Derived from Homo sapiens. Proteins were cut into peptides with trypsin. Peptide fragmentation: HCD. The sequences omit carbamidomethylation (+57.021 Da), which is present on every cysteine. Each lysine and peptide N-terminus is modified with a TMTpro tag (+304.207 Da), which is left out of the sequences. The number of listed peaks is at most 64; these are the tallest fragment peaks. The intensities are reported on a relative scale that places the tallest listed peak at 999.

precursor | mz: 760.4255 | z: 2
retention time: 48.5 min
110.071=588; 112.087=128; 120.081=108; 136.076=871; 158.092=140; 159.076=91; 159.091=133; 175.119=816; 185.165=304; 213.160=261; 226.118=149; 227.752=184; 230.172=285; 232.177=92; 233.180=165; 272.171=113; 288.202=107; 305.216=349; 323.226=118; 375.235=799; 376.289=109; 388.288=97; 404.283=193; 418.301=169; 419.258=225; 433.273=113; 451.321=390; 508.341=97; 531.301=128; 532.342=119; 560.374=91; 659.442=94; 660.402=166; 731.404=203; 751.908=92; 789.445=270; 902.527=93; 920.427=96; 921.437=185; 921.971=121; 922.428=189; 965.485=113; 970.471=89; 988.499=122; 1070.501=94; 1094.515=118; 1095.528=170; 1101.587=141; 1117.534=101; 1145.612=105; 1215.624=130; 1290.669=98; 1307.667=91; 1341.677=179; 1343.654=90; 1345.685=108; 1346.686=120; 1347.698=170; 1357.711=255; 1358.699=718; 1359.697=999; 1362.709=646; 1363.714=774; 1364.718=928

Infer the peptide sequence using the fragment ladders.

The neutral mass of the precursor (m/z 760.4255, 2+) is 1518.836 Da.

Reading the y ions from the C-terminus, with water plus a proton (19.018) as the start:
y1 175.119: +156.101 = R
y2 288.202: +113.083 = L/I
y3 375.235: +87.033 = S
y ion 731.404: +356.169 = unidentified residues
y ion 988.499: +257.095 = a mass that would fit C(+57.02) + P, or E + Q
y ion 1101.587: +113.088 = L/I
Last y ion to MH+: 418.26 = N with the terminal +304.21

b ions read from the N-terminal end; the starting point is a proton (1.007):
b1 419.258: +418.251 = N with the terminal +304.21
b2 532.342: +113.084 = L/I
b3 660.402: +128.060 = Q
b4 789.445: +129.043 = E
b5 902.527: +113.082 = L/I
b7 1145.612: +243.085 = a mass that would fit D + Q, or E + N, or G + W
Delta (MH+ - H2O - last b): 356.22 = unidentified residues

Sequence with mass gaps: NLQEL<gap 243.085>SLR. Read L as L or I.

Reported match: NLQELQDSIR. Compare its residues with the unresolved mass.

The gap of 243.085 is QD, calculated 243.086.
The peptide's calculated mass is 1518.833 Da.

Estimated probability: 99%
Peak assignments: 112.087: imm(R-NH3), 158.092: y1-NH3, 175.119: y1, 288.202: y2, 305.216: whole tag, 375.235: y3, 419.258: b1, 532.342: b2, 660.402: b3, 731.404: y6, 751.908: parent-NH3²⁺, 789.445: b4, 902.527: b5, 988.499: y8, 1101.587: y9, 1145.612: b7, 1215.624: b8-NH3